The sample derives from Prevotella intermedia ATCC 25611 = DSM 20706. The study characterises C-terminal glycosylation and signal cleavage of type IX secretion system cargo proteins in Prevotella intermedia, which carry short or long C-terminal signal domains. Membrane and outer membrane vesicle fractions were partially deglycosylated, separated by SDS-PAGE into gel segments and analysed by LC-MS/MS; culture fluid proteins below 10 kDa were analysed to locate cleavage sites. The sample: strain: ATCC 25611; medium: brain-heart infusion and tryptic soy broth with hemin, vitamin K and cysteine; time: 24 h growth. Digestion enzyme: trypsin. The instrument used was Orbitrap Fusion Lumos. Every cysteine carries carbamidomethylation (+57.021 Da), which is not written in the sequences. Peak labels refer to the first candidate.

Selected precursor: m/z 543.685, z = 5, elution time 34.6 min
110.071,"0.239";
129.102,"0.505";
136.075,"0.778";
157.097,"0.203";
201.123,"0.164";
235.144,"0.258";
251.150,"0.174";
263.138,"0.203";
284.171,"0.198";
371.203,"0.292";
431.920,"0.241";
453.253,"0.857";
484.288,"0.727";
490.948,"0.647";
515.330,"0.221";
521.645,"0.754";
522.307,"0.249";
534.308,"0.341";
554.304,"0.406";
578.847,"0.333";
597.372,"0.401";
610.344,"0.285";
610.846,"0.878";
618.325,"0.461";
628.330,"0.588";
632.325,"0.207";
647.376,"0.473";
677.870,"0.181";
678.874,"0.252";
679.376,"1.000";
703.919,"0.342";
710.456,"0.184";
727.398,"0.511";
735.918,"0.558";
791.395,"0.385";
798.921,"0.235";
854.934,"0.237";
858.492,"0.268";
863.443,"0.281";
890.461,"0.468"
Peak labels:
Imm-H: 110.07
a2: 129.10
Imm-Y: 136.08
b2: 157.10
y2: 284.17
y3: 371.20
y4: 484.29
y5: 597.37
b6: 628.33
y12 2+: 677.87
y6: 710.46
b7: 727.40
y14 2+: 798.92
y15-NH3 2+: 854.93
y15 2+: 863.44
b8: 890.46
Top candidate: VGDKVEVYVENQEDKSGQLILSHK
Assignment confidence: firm
Modifications: none | Elemental formula: C118H192N32O41 | Bond coverage: 12 of 23 | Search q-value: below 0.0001 | Residues whose order the peaks leave open: V1-G2, D3-E6, N11-Q12, E13-Q18, H23-K24